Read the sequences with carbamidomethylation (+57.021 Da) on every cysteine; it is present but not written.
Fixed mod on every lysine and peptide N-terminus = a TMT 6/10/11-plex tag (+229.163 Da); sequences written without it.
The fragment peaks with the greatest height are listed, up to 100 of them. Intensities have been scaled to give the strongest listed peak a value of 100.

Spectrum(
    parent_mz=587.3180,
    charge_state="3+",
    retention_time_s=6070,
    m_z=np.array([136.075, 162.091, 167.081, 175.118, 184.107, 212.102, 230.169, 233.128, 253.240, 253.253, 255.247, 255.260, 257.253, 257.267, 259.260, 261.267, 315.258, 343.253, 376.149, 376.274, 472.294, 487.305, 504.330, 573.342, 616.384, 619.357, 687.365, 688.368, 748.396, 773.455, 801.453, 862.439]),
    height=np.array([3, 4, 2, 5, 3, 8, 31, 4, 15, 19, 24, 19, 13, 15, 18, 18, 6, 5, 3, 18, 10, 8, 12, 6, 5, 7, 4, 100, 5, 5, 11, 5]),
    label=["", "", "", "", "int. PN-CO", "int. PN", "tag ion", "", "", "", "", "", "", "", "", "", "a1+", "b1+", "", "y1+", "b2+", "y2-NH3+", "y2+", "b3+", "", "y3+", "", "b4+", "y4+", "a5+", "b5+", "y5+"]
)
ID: IETDIPNEDQK, probability 99%
Modified residues: only the fixed ones
Calculated monoisotopic mass: 1758.9405 Da
Share of listed intensity explained: 58%
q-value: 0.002
Termini: one end was not made by the enzyme

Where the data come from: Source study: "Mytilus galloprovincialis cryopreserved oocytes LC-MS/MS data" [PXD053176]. This one is from Mytilus galloprovincialis. The study tests how two cryoprotectants, dimethyl sulfoxide and ethylene glycol, affect Mediterranean mussel oocytes, either alone with flash freezing or followed by monitored slow freezing, against seawater controls. Oocytes from four females were split into five treatments. The 20 samples were TMT-labelled and pooled, so each run holds a mix of conditions. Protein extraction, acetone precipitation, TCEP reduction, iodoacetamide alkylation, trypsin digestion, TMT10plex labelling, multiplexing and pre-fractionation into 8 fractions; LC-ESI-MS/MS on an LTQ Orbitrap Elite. Experimental condition: material: oocytes; multiplexed conditions: seawater control, DMSO 1.5 M, ethylene glycol 1.5 M, each cryoprotectant with flash freezing or monitored slow freezing; fraction: 1. The proteins had been digested by trypsin. Data were collected on LTQ Orbitrap Elite.